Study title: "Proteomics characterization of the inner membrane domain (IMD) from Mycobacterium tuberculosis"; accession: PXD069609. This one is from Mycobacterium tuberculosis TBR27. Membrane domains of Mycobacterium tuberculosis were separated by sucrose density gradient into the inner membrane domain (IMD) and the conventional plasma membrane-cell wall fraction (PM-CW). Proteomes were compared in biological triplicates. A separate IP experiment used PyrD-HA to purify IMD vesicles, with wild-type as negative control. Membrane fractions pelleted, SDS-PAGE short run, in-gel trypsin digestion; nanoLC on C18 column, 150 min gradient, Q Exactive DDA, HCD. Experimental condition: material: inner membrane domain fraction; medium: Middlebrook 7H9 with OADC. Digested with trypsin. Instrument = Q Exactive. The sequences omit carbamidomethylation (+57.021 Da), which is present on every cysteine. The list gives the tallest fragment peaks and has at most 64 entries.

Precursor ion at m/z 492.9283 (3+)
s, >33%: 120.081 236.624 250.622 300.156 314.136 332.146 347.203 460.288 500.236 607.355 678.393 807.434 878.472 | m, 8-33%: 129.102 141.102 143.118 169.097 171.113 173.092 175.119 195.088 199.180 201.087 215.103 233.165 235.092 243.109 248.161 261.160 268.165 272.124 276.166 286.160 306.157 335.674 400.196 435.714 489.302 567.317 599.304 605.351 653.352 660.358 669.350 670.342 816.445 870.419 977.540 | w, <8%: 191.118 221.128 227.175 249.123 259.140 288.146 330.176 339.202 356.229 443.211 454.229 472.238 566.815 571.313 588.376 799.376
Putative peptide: HGHPAVAEAFLATR
Assignment confidence: 99%
Cleavages seen: 12 of 13
From protein: Acyl-CoA dehydrogenase (fadE8, A0A655AFW7)
Residues: 500-513
Species: Mycobacterium tuberculosis
Peak assignments: 120.081 Imm-F; 141.102 internal PA-CO; 143.118 internal AV-CO; 169.097 internal PA; 171.113 internal AV; 173.092 internal AT; 175.119 y1; 195.088 b2; 201.087 internal AE; 215.103 b4++; 233.165 internal FL-CO; 250.622 b5++; 259.140 y2-NH3; 261.160 internal FL; 268.165 internal PAV; 272.124 internal AEA; 276.166 y2; 300.156 b6++; 306.157 internal HPA; 314.136 b3-H2O; 330.176 y3-NH3; 332.146 b3; 335.674 b7++; 339.202 internal PAVA; 347.203 y3; 400.196 b8++; 435.714 b9++; 460.288 y4; 472.238 a5; 500.236 b5; 571.313 a6; 599.304 b6; 607.355 y5; 670.342 b7; 678.393 y6; 799.376 b8; 807.434 y7; 870.419 b9; 878.472 y8; 977.540 y9